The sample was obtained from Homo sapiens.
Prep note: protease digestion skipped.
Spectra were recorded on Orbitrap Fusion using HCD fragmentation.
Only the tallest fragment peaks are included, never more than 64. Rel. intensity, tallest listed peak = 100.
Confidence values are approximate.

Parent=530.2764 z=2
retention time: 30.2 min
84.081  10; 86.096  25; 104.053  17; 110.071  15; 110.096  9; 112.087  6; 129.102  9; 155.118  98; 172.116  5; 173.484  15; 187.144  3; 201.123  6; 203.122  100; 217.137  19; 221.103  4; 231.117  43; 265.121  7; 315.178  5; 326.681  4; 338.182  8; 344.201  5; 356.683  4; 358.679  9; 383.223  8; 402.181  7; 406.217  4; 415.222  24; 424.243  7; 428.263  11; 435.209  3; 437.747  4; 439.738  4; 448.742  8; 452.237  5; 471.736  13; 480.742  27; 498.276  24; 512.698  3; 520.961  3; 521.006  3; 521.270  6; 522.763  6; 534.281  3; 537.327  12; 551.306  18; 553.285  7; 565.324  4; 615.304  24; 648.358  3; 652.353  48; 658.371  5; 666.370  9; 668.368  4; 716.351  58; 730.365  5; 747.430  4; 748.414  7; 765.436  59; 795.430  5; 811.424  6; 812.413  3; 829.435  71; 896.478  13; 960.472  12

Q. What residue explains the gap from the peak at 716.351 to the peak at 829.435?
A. A gap of 113.084 fits leucine or isoleucine (L/I), residue mass 113.084.

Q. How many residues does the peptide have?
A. A total of 9 residues.

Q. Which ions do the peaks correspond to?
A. {"86.096": "immonium L/I", "104.053": "immonium M", "110.071": "immonium H", "112.087": "immonium R-NH3", "201.123": "y2-CH4SO", "203.122": "a2", "231.117": "b2", "265.121": "y2", "315.178": "int. TGR", "326.681": "y6-CH4SO++", "338.182": "y3-CH4SO", "344.201": "b3", "358.679": "y6++", "383.223": "y7-CH4SO++", "402.181": "y3", "406.217": "y7-H2O++", "415.222": "y7++", "428.263": "int. LTGR", "448.742": "y8-CH4SO++", "452.237": "int. TGRH", "471.736": "b8++", "480.742": "y8++", "498.276": "parent-CH4SO++", "521.270": "parent-H2O++", "551.306": "y5-CH4SO", "615.304": "y5", "652.353": "y6-CH4SO", "658.371": "b6", "716.351": "y6", "765.436": "y7-CH4SO", "795.430": "b7", "811.424": "y7-H2O", "812.413": "y7-NH3", "829.435": "y7", "896.478": "y8-CH4SO", "960.472": "y8"}

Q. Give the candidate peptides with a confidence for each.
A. VMLTGRHM(+15.99)V
Posterior probability: 99%

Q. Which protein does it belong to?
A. Protein yippee-like 5 (YPEL5, P62699), residues 60 to 68.

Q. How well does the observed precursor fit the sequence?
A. That is an error of +1.6 ppm, since the calculated m/z is 530.2755.